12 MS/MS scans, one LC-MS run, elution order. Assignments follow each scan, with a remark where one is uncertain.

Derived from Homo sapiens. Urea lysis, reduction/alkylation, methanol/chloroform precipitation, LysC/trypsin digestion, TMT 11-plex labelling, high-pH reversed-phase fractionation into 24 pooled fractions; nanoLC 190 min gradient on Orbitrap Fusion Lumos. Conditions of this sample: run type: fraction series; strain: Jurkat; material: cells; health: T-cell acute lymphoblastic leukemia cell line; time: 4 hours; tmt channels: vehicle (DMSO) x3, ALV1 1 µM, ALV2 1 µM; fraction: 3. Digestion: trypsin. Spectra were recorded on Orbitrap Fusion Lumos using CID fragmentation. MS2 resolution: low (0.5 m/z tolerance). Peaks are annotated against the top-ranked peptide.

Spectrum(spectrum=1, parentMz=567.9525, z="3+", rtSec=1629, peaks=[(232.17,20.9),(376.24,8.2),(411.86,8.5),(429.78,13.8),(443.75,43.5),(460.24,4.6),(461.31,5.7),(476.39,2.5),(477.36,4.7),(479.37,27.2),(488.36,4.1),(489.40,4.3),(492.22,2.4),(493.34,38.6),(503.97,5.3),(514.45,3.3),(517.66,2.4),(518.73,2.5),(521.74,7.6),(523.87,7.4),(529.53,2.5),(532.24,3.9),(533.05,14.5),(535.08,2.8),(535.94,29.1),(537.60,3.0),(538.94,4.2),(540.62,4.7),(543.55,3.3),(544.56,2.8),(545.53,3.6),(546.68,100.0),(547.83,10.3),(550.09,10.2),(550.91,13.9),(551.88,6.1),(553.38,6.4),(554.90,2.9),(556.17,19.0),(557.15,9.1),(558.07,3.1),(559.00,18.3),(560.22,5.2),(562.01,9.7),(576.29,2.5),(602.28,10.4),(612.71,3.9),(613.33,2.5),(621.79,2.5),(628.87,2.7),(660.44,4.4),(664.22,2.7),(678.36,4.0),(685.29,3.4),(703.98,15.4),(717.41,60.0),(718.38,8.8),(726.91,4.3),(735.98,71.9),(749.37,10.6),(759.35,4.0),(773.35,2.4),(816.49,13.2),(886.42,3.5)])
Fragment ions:
232.17 → y2
443.75 → b5²⁺
460.24 → y4
477.36 → y9²⁺
493.34 → b6²⁺
521.74 → b7²⁺
550.91 → y10²⁺
562.01 → p-H2O³⁺
602.28 → b3
621.79 → b9²⁺
660.44 → y6
678.36 → b10²⁺
717.41 → y7
718.38 → y7 iso1
735.98 → b11²⁺
749.37 → b4
816.49 → y8
886.42 → b5
Possible identities:
- (+229.16)-ENEM(+15.99)HVGSLLN(+0.98)GR	confident, 99%
Elemental formula: C67[13C]4H117N20[15N]O25S | Theoretical neutral mass: 1700.8355 Da | Error: +0.1 ppm | Matched intensity: 45% | Bonds covered: 8 of 12 | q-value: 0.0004

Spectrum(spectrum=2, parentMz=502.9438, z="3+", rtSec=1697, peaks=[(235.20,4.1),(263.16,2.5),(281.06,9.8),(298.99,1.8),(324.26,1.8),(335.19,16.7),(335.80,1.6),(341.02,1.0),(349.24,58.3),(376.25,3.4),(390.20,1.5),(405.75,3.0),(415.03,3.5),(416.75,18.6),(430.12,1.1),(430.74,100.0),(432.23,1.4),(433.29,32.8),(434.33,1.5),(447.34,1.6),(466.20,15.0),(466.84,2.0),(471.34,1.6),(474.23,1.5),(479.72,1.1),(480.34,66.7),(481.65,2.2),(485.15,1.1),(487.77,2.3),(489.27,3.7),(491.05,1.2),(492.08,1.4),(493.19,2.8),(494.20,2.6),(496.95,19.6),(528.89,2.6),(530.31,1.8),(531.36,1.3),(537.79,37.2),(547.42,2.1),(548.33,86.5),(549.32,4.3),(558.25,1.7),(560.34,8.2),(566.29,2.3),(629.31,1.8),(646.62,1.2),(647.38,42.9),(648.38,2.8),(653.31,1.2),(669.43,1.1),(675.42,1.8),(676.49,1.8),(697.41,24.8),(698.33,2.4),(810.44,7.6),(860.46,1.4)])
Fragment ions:
349.24 → b4²⁺
376.25 → y1
405.75 → y5²⁺
430.74 → b5²⁺
433.29 → y2
434.33 → y2 iso1
480.34 → b6²⁺
496.95 → p-H2O³⁺
528.89 → b7-H2O²⁺
537.79 → b7²⁺
548.33 → y3
549.32 → y3 iso1
560.34 → b3
566.29 → b8²⁺
647.38 → y4
648.38 → y4 iso1
697.41 → b4
698.33 → b4 iso1
810.44 → y5
Possible identities:
- (+229.16)-C(+57.02)LGHYVN(+0.98)GK(+229.16)	confident, 99%
Elemental formula: C61[13C]8H109N15[15N]2O18S | Theoretical neutral mass: 1505.8066 Da | Error: +1.9 ppm | Matched intensity: 81% | Bonds covered: 6 of 8 | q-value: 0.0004

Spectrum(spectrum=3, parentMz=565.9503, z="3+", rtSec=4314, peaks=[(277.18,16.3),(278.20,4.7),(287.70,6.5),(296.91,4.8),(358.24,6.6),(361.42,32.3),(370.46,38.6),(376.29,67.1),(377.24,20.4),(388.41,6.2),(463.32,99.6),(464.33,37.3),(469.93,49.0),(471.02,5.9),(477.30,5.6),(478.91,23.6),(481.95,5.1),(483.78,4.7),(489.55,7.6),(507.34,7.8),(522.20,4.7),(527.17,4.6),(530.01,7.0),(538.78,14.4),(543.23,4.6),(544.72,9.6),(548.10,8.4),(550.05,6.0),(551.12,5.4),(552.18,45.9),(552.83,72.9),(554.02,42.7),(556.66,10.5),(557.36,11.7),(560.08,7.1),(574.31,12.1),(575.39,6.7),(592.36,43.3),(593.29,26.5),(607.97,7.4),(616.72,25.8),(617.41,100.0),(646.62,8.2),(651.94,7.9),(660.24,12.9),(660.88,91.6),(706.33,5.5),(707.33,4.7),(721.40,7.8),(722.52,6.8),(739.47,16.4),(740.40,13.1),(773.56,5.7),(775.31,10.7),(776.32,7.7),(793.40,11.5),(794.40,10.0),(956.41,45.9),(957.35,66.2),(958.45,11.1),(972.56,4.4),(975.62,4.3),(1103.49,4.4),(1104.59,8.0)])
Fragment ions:
358.24 → y1-H2O
370.46 → y4²⁺
376.29 → y1
377.24 → y1 iso1
463.32 → y2
464.33 → y2 iso1
469.93 → b6-H2O²⁺
478.91 → b6²⁺
543.23 → b7-H2O²⁺
552.18 → b7²⁺
574.31 → y3-H2O
592.36 → y3
616.72 → b8²⁺
660.24 → b9²⁺
706.33 → b4
721.40 → y4-H2O
739.47 → y4
775.31 → b5-H2O
793.40 → b5
956.41 → b6
1103.49 → b7
Possible identities:
- (+229.16)-MSEESYFESK(+229.16) with an M+1 precursor	confident, 99%
Elemental formula: C69[13C]8H117N13[15N]2O25S | Theoretical neutral mass: 1693.8275 Da | Matched intensity: 46% | Bonds covered: 6 of 9 | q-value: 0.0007

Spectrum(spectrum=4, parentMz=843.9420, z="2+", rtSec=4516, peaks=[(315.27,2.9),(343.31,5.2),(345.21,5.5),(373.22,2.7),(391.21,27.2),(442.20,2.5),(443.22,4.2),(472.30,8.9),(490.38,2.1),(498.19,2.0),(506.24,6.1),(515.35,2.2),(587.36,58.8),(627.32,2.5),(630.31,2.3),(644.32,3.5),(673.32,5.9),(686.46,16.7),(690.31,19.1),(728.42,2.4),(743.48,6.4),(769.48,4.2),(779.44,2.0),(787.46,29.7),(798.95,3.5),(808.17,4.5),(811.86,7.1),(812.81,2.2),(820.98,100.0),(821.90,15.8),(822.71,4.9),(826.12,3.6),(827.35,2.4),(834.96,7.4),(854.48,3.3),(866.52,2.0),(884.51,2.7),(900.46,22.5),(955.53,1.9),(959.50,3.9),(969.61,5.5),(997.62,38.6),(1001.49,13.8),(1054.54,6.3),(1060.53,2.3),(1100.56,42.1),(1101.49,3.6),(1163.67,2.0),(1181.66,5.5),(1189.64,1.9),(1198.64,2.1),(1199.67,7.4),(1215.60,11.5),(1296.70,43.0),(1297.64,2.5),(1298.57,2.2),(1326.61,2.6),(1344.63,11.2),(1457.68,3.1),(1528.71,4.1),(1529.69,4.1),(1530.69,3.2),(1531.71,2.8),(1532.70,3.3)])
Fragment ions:
315.27 → a1
343.31 → b1
373.22 → y3-H2O
391.21 → y3
472.30 → b2
506.24 → y4
587.36 → b3
673.32 → y6-NH3
686.46 → b4
690.31 → y6
769.48 → b5-H2O
787.46 → b5
834.96 → p-H2O²⁺
866.52 → b6-H2O
884.51 → b6
900.46 → y8
969.61 → a7
997.62 → b7
1001.49 → y9
1100.56 → y10
1101.49 → y10 iso1
1163.67 → b9-H2O
1181.66 → b9
1198.64 → y11-NH3
1215.60 → y11
1296.70 → b10
1297.64 → b10 iso1
1326.61 → y12-H2O
1344.63 → y12
Possible identities:
- (+229.16)-IEDVTPIPSDS(+27.99)TR	tentative, 60%
- (+229.16)-IEDVTPIPSDST(+27.99)R	doubtful, 30%
The doubt is over which residue is modified.

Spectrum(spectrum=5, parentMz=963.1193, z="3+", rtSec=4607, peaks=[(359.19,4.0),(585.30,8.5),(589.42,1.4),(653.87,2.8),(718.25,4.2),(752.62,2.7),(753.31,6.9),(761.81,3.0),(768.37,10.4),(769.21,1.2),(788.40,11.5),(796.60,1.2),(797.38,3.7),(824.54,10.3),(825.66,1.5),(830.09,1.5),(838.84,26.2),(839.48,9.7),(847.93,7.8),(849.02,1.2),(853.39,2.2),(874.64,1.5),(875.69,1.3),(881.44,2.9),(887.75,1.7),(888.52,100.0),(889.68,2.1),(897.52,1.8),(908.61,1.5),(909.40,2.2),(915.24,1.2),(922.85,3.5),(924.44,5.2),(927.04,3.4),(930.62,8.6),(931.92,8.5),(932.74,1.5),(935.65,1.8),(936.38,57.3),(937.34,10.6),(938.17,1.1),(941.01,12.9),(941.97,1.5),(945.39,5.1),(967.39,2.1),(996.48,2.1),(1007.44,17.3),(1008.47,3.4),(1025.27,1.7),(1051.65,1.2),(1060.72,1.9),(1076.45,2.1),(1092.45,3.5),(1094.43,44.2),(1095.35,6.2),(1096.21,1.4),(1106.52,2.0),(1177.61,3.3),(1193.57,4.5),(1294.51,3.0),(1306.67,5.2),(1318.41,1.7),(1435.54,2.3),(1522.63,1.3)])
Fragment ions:
359.19 → b1
585.30 → b3
653.87 → b11²⁺
753.31 → b5
761.81 → b13²⁺
768.37 → y6
769.21 → y6 iso1
788.40 → b14-H2O²⁺
797.38 → b14²⁺
824.54 → b6
825.66 → b6 iso1
838.84 → b15-H2O²⁺
847.93 → b15²⁺
881.44 → b7
888.52 → b16-H2O²⁺
909.40 → y9-H3PO4
930.62 → p-H3PO4³⁺
931.92 → b17-H2O²⁺
936.38 → y8
937.34 → y8 iso1
941.01 → b17²⁺
967.39 → b18-H2O²⁺
996.48 → y10-H3PO4
1007.44 → y9
1008.47 → y9 iso1
1076.45 → y10-H2O
1094.43 → y10
1095.35 → y10 iso1
1106.52 → b9
1177.61 → b10
1193.57 → y11
1294.51 → y12
1306.67 → b11
Possible identities:
- (+229.16)-EPEPAAGPQAEESATVSAPAPMS(+79.97)PTR	fairly confident, 85%
- (+229.16)-EPEPAAGPQAEESATVSAPAPMSPT(+79.97)R	doubtful, 5%
The doubt is over which residue is modified.
Elemental formula: C116[13C]4H193N31[15N]O46PS | Theoretical neutral mass: 2886.3310 Da | Error: +1.8 ppm | Matched intensity: 84% | Bonds covered: 15 of 25 | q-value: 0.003

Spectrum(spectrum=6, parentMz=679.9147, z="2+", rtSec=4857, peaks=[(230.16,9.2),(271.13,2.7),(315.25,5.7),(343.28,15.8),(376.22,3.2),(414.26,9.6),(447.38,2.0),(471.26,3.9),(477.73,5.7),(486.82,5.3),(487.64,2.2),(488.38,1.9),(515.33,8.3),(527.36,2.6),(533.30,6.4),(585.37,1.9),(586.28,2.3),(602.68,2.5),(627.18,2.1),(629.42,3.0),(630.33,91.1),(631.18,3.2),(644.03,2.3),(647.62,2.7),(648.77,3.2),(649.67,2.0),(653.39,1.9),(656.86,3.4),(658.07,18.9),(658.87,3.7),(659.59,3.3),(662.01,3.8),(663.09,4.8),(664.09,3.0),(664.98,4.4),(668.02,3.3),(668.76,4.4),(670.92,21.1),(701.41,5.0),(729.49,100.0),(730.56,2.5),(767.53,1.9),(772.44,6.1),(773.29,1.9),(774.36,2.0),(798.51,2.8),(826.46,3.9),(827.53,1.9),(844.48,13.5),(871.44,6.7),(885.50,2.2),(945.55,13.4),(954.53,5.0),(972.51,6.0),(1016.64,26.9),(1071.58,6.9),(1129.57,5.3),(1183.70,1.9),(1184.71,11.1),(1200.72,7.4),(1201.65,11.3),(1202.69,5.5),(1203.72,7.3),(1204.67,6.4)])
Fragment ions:
271.13 → y2-NH3
315.25 → a1
343.28 → b1
414.26 → b2
471.26 → y4-NH3
488.38 → y4
515.33 → b3
630.33 → b4
631.18 → b4 iso1
670.92 → p-H2O²⁺
701.41 → b5
729.49 → y7
730.56 → y7 iso1
772.44 → b6
773.29 → b6 iso1
826.46 → y8-H2O
844.48 → y8
871.44 → b7
945.55 → y9
954.53 → b8-H2O
972.51 → b8
1016.64 → y10
1071.58 → b9
1184.71 → b10
Possible identities:
- (+229.16)-LATN(+0.98)AAVTVLR	confident, 98%
Elemental formula: C57[13C]4H108N15[15N]O18 | Theoretical neutral mass: 1357.8132 Da | Error: +1.2 ppm | Matched intensity: 69% | Bonds covered: 10 of 10 | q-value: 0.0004

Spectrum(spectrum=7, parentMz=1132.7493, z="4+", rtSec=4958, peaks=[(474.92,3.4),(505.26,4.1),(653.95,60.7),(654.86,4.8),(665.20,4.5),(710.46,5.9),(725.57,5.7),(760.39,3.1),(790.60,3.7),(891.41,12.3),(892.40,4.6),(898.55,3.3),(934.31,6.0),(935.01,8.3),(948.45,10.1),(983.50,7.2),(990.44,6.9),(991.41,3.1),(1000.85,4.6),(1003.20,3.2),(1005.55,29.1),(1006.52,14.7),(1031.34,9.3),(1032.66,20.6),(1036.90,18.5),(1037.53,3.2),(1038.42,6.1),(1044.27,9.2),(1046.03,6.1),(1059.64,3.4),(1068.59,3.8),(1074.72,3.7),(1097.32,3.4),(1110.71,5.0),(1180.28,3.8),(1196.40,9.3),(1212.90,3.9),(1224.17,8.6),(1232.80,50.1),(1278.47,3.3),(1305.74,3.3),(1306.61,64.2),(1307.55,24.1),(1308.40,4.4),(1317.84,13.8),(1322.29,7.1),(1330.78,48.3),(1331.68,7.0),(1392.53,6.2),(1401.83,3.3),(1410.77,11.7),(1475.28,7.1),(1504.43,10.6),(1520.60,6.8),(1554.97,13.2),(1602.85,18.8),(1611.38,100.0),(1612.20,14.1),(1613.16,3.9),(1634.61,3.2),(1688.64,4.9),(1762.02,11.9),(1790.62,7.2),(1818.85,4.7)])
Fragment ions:
474.92 → y6²⁺
505.26 → y2
653.95 → y10²⁺
665.20 → y3
710.46 → y11²⁺
760.39 → b5
790.60 → y12²⁺
891.41 → y5
892.40 → y5 iso1
948.45 → y6
990.44 → b7
991.41 → b7 iso1
1005.55 → y7
1006.52 → y7 iso1
1032.66 → y16²⁺
1046.03 → y26³⁺
1110.71 → y17²⁺
1196.40 → y19²⁺
1232.80 → b20²⁺
1278.47 → b9
1306.61 → y10
1307.55 → y10 iso1
1317.84 → y21²⁺
1330.78 → b22²⁺
1392.53 → b10
1410.77 → b23²⁺
1504.43 → y24²⁺
1520.60 → b12
1554.97 → b25²⁺
1611.38 → b26²⁺
1634.61 → b13
1762.02 → b29²⁺
1818.85 → b31²⁺
Possible identities:
- (+229.16)-SPC(+57.02)EGTEC(+57.02)QNGANC(+57.02)VDQGNRPVC(+57.02)QC(+57.02)LPGFGGPEC(+57.02)EK(+229.16) with an M+1 precursor	leaning, 75%
- (+229.16)-SPC(+57.02)EGTEC(+57.02)QNGANC(+57.02)VDQGN(+0.98)RPVC(+57.02)QC(+57.02)LPGFGGPEC(+57.02)EK(+229.16)	doubtful, 15%
Deamidation and a 13C precursor both add about 1 Da.

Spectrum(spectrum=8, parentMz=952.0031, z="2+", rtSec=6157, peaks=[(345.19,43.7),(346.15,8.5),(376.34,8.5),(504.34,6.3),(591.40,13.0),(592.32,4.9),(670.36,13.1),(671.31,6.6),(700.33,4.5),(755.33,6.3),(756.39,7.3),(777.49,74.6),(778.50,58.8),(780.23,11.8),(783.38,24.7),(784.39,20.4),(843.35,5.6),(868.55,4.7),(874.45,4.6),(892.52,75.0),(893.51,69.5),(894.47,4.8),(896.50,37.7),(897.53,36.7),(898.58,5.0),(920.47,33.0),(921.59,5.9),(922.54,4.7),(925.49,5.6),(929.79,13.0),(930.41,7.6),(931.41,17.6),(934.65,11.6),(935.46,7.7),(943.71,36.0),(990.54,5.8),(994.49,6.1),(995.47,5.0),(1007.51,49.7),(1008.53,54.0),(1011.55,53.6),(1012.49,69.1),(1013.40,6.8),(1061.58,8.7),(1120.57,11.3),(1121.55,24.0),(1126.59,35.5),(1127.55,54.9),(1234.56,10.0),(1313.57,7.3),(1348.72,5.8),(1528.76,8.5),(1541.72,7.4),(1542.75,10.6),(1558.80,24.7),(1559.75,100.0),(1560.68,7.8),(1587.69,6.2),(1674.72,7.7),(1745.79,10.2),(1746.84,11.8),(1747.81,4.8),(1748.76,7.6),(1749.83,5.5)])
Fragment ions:
345.19 → b1
376.34 → y1
504.34 → y2
591.40 → y3
592.32 → y3 iso1
670.36 → b4
671.31 → b4 iso1
755.33 → a5
777.49 → y4
780.23 → y11²⁺
783.38 → b5
868.55 → a6
874.45 → y5-H2O
892.52 → y5
896.50 → b6
990.54 → y6-NH3
994.49 → b7-NH3
1007.51 → y6
1011.55 → b7
1120.57 → y7
1126.59 → b8
1541.72 → y11-NH3
1558.80 → y11
Possible identities:
- (+229.16)-DPNNLLN(+0.98)DWSQK(+229.16)	confident, 99%
Elemental formula: C78[13C]8H133N19[15N]2O27 | Theoretical neutral mass: 1901.9889 Da | Error: +1.4 ppm | Matched intensity: 40% | Bonds covered: 9 of 11 | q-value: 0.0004

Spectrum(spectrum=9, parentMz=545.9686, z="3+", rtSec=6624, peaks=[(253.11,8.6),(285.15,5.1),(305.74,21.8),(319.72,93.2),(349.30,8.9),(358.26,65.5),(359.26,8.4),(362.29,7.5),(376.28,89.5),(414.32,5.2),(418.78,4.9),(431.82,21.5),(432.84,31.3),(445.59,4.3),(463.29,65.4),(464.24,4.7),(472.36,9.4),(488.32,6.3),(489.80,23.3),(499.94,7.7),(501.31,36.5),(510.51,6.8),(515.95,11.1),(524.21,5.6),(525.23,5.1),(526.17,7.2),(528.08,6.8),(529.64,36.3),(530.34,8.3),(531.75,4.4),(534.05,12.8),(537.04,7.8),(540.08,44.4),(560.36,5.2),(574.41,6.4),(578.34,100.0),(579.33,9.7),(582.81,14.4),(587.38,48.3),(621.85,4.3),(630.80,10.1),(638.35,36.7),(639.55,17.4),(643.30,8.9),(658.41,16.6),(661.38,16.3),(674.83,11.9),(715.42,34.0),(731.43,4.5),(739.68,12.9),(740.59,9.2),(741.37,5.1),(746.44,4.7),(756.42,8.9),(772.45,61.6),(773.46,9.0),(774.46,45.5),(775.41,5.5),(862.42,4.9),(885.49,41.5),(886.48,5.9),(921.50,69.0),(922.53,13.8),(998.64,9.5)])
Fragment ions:
358.26 → y1-H2O or y4²⁺
376.28 → y1
431.82 → y5²⁺
463.29 → y2
464.24 → y2 iso1
488.32 → y6²⁺
529.64 → b7²⁺
531.75 → y7²⁺
540.08 → p-H2O³⁺
560.36 → y3-H2O
574.41 → b3
578.34 → y3
579.33 → y3 iso1
587.38 → b8²⁺
621.85 → b9-H2O²⁺
630.80 → b9²⁺
643.30 → b4-H2O
661.38 → b4
715.42 → y4
756.42 → b5-H2O
774.46 → b5
775.41 → b5 iso1
862.42 → y5
921.50 → b6
922.53 → b6 iso1
Possible identities:
- (+229.16)-SWASLFHDSK(+229.16)	confident, 99%
Elemental formula: C70[13C]8H116N16[15N]2O20 | Theoretical neutral mass: 1634.8822 Da | Error: +1.1 ppm | Matched intensity: 54% | Bonds covered: 7 of 9 | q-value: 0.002

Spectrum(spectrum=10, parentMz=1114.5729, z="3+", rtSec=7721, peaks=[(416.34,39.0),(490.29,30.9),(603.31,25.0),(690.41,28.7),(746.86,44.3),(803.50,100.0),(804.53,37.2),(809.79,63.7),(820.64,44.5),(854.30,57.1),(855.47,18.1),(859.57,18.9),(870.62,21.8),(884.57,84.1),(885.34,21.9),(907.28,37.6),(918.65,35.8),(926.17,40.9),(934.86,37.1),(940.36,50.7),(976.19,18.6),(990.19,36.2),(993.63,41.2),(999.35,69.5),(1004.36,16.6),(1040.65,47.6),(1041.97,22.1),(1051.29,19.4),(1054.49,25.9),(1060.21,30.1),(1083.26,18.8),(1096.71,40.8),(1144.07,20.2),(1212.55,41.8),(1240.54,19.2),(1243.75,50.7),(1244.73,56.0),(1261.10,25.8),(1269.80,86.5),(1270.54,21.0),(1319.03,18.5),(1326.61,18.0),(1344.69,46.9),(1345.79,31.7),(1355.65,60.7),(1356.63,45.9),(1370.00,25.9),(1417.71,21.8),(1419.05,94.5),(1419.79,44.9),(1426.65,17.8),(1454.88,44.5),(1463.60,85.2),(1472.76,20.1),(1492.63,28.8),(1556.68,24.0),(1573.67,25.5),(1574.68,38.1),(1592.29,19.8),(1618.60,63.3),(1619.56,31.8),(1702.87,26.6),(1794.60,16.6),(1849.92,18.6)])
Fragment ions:
416.34 → b2
490.29 → y2
603.31 → y3
690.41 → y4
746.86 → b12²⁺
803.50 → y5
804.53 → y5 iso1
820.64 → b13²⁺
854.30 → b6
855.47 → b6 iso1
884.57 → b14²⁺
918.65 → y6
926.17 → b15-H2O²⁺
934.86 → b15²⁺
976.19 → y24³⁺
990.19 → b16-H2O²⁺
993.63 → y15²⁺
999.35 → b16²⁺
1040.65 → b17-H2O²⁺
1041.97 → y16-H2O²⁺
1051.29 → y16²⁺
1054.49 → b8
1144.07 → y18²⁺
1212.55 → b20²⁺
1240.54 → b10
1243.75 → y9
1269.80 → b21²⁺
1326.61 → b22²⁺ or y10-H2O
1344.69 → y10
1345.79 → y10 iso1
1355.65 → b11
1356.63 → b11 iso1
1370.00 → b23²⁺
1426.65 → b24²⁺
1463.60 → y24²⁺
1472.76 → y11
1492.63 → b12
1573.67 → y12
Possible identities:
- (+229.16)-GEPPEDSLSVDHFQTQTEPVDLSINK(+229.16) with an M+1 precursor	confident, 98%
Elemental formula: C140[13C]8H232N34[15N]2O51 | Theoretical neutral mass: 3339.6876 Da | Matched intensity: 63% | Bonds covered: 16 of 25 | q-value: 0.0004

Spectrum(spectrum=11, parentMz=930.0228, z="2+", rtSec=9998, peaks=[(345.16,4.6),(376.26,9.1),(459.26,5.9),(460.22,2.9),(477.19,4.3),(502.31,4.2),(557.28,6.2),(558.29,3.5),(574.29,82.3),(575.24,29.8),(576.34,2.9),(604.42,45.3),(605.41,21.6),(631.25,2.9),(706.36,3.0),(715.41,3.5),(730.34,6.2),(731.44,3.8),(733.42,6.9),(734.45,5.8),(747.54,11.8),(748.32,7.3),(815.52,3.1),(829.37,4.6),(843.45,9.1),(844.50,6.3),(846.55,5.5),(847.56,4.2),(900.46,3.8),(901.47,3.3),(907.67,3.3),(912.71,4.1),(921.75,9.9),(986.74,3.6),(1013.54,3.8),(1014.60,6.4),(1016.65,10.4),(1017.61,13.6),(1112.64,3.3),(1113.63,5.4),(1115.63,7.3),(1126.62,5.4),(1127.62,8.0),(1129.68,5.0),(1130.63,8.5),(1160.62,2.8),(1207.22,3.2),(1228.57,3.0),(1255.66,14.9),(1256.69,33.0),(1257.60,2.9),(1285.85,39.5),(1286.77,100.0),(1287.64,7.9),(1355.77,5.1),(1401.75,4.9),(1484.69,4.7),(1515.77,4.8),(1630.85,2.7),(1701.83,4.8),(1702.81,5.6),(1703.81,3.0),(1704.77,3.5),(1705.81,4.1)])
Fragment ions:
345.16 → b1
376.26 → y1
459.26 → b2
557.28 → b3-NH3
574.29 → b3
575.24 → b3 iso1
604.42 → y3
605.41 → y3 iso1
631.25 → b4
715.41 → y4-H2O
730.34 → b5
731.44 → b5 iso1
733.42 → y4
815.52 → a6
843.45 → b6
844.50 → b6 iso1
846.55 → y5
900.46 → b7
921.75 → p-NH3²⁺
1013.54 → b8
1016.65 → y7
1112.64 → y8-NH3
1126.62 → b9
1129.68 → y8
1255.66 → b10
1285.85 → y10
Possible identities:
- (+229.16)-DNN(+0.98)GVIGLLEPMK(+229.16)	confident, 98%
Elemental formula: C76[13C]8H141N17[15N]2O25S | Theoretical neutral mass: 1858.0276 Da | Error: +1.9 ppm | Matched intensity: 53% | Bonds covered: 11 of 12 | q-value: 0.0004

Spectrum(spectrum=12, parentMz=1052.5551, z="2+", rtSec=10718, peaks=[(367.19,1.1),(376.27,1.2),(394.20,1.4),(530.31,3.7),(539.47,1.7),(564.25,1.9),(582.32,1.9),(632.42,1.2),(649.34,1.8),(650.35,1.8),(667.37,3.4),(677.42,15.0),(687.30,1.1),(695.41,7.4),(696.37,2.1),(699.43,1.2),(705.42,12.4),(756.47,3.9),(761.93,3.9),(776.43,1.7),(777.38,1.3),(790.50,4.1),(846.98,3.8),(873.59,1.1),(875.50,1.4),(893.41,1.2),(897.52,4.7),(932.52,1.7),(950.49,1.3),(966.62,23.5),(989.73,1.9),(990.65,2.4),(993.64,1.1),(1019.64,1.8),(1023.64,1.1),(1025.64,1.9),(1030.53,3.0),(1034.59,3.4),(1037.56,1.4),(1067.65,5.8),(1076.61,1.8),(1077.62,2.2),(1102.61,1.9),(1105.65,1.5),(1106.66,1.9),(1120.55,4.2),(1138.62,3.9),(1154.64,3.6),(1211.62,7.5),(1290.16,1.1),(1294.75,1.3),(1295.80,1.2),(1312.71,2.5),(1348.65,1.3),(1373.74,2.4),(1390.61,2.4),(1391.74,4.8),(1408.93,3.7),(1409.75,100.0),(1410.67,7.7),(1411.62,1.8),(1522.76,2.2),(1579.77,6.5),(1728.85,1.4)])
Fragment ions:
376.27 → y1
667.37 → a6
677.42 → b6-H2O
695.41 → b6
696.37 → b6 iso1
699.43 → y3
705.42 → y11²⁺
756.47 → y4
761.93 → y12²⁺
790.50 → y13²⁺
846.98 → y14²⁺
897.52 → y15²⁺
950.49 → b9
966.62 → y6
1037.56 → b10
1067.65 → y7
1120.55 → b11-H2O
1138.62 → b11
1154.64 → y8
1211.62 → y9
1312.71 → y10
1391.74 → y11-H2O
1409.75 → y11
1410.67 → y11 iso1
1522.76 → y12
1579.77 → y13
1728.85 → b16
Possible identities:
- YFTLGLPTGSTPLGC(+57.02)YK(+229.16)	confident, 99%
Elemental formula: C95[13C]4H151N20[15N]O27S | Theoretical neutral mass: 2103.0914 Da | Error: +2.0 ppm | Matched intensity: 78% | Bonds covered: 13 of 16 | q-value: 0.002